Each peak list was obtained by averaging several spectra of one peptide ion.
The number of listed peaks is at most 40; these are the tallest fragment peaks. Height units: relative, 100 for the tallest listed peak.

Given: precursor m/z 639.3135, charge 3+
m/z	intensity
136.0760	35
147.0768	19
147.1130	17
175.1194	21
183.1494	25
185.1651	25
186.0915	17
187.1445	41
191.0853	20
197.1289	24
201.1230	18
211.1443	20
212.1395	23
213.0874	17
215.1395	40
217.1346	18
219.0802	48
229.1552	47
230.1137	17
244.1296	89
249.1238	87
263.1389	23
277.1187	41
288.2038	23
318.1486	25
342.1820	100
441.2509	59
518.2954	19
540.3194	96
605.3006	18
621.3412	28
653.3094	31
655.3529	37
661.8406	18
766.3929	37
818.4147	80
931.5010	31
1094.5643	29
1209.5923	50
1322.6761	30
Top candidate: FESMVIDYLYHTELR (99%)
Elemental formula: C88H130N20O26S; Calculated mass: 1914.9186 Da; Intensity explained: 38%; Cleavages seen: 10 of 14
Peak assignments: [(249.1238, "a2+"), (818.4147, "y6+"), (1209.5923, "y9+"), (277.1187, "b2+"), (655.3529, "y5+"), (136.0760, "Y immonium"), (931.5010, "y7+"), (1322.6761, "y10+"), (1094.5643, "y8+"), (318.1486, "SMV internal"), (288.2038, "y2+"), (175.1194, "y1+"), (518.2954, "y4+"), (661.8406, "y10++"), (605.3006, "y9++")]

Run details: Sample: Escherichia coli. The fragmentation method was HCD.